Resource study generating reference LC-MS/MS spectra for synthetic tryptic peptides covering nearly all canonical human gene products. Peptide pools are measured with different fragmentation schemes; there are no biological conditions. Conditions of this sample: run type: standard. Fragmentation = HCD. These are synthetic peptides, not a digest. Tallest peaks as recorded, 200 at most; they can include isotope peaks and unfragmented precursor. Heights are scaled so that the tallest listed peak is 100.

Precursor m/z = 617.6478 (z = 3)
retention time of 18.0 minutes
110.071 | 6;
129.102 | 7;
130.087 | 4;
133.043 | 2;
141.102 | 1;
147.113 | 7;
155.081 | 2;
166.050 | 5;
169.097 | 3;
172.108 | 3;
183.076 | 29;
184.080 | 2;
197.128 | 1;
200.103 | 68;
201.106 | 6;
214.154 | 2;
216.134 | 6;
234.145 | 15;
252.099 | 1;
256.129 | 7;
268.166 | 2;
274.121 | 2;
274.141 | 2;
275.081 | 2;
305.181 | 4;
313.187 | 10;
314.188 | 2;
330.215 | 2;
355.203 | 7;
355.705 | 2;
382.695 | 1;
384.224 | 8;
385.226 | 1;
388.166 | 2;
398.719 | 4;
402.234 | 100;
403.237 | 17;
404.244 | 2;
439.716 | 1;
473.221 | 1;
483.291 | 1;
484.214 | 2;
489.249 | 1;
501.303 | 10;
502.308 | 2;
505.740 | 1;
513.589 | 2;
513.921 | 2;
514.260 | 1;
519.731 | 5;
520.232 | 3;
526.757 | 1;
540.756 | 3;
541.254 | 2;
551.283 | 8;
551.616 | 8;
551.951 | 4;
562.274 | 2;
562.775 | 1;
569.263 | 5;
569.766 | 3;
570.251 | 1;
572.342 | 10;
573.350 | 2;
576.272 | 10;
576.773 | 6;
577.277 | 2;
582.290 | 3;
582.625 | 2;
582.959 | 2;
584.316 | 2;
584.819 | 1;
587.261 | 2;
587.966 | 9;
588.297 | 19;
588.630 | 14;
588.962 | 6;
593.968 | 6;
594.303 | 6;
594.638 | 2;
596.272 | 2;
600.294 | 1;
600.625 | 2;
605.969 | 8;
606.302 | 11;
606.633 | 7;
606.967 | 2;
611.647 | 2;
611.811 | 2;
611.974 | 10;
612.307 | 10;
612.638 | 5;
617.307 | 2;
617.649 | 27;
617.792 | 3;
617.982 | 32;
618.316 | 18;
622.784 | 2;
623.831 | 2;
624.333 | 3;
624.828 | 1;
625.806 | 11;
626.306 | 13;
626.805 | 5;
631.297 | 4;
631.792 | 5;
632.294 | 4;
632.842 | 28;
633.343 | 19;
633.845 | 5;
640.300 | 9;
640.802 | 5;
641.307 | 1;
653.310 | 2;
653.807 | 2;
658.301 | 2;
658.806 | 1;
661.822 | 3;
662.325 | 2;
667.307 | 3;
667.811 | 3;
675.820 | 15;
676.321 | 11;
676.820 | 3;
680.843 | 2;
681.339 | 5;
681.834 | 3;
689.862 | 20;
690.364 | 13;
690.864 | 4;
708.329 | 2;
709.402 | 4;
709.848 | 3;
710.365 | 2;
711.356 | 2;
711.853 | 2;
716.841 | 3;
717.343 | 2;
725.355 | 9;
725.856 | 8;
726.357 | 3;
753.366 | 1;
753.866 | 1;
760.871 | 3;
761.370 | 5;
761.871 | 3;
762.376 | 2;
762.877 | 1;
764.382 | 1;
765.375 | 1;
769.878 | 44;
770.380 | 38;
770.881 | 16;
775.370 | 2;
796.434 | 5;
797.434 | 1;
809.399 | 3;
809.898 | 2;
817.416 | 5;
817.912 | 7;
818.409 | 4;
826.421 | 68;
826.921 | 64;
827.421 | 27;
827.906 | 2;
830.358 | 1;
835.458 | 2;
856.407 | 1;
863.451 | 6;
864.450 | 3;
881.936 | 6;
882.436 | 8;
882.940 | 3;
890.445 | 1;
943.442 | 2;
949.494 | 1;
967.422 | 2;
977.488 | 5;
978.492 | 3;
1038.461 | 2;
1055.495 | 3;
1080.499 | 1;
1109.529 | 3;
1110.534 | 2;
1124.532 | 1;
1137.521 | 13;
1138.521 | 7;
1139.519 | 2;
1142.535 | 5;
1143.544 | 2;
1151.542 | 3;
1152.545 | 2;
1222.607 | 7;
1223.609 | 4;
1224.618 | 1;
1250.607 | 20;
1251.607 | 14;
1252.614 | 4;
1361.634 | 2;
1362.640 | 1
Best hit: AQLC(+57.02)NPGRSASHAVPASK - very strong
Formula: C76H127N27O25S | Bond coverage: 14 of 17 | Measured neutral mass: 1849.922 Da | Residues the ladder does not order: G7-A10
Ions assigned:
Imm-H	110.071
y1-18	129.102
y1-17	130.087
Imm-C(cam)	133.043
internal PA-28	141.102
y1	147.113
internal PG	155.081
internal PA	169.097
a2	172.108
b2-17	183.076
b2-17 M+1	184.080
internal VP	197.128
b2	200.103
b2 M+1	201.106
y2-18	216.134
y2	234.145
internal PAS	256.129
internal AVP	268.166
internal LC(+57.02)	274.121
internal C(+57.02)N	275.081
y3	305.181
b3	313.187
b3 M+1	314.188
y7^2+	355.203
y7^2+ M+1	355.705
y4-18	384.224
y4-18 M+1	385.226
internal LC(+57.02)N	388.166
y8^2+	398.719
y4	402.234
y4 M+1	403.237
y4 M+2	404.244
b4	473.221
y5-18	483.291
y5	501.303
y5 M+1	502.308
y15^3+	513.589
y15^3+ M+1	513.921
y15^3+ M+2	514.260
y16^3+	551.283
y16^3+ M+1	551.616
y16^3+ M+2	551.951
y6	572.342
y6 M+1	573.350
y12^2+	584.316
y12^2+ M+1	584.819
b5	587.261
y17^3+	593.968
y17^3+ M+1	594.303
y17^3+ M+2	594.638
precursor-18^3+	611.647
precursor-17^3+	611.974
precursor-17^3+ M+1	612.307
precursor-17^3+ M+2	612.638
precursor^3+	617.649
precursor^3+ M+1	617.982
precursor^3+ M+2	618.316
y13-18^2+	623.831
y13-17^2+	624.333
b12-18^2+	631.297
b12-17^2+	631.792
b12-17^2+ M+1	632.294
y13^2+	632.842
y13^2+ M+1	633.343
y13^2+ M+2	633.845
b12^2+	640.300
b12^2+ M+1	640.802
b12^2+ M+2	641.307
b13-17^2+	667.307
b13-17^2+ M+1	667.811
b13^2+	675.820
b13^2+ M+1	676.321
b13^2+ M+2	676.820
y14^2+	689.862
y14^2+ M+1	690.364
y14^2+ M+2	690.864
y7	709.402
b14-17^2+	716.841
b14-17^2+ M+1	717.343
b14^2+	725.355
b14^2+ M+1	725.856
b14^2+ M+2	726.357
y15-18^2+	760.871
y15-17^2+	761.370
y15-17^2+ M+1	761.871
y15-17^2+ M+2	762.376
y15-17^2+ M+3	762.877
b15-17^2+	765.375
y15^2+	769.878
y15^2+ M+1	770.380
y15^2+ M+2	770.881
y8	796.434
y8 M+1	797.434
b16^2+	809.399
b16^2+ M+1	809.898
y16-18^2+	817.416
y16-17^2+	817.912
y16-17^2+ M+1	818.409
y16^2+	826.421
y16^2+ M+1	826.921
y16^2+ M+2	827.421
y17-17^2+	881.936
y17-17^2+ M+1	882.436
y17-17^2+ M+2	882.940
y17^2+	890.445
b11-18	1124.532
b11	1142.535
b11 M+1	1143.544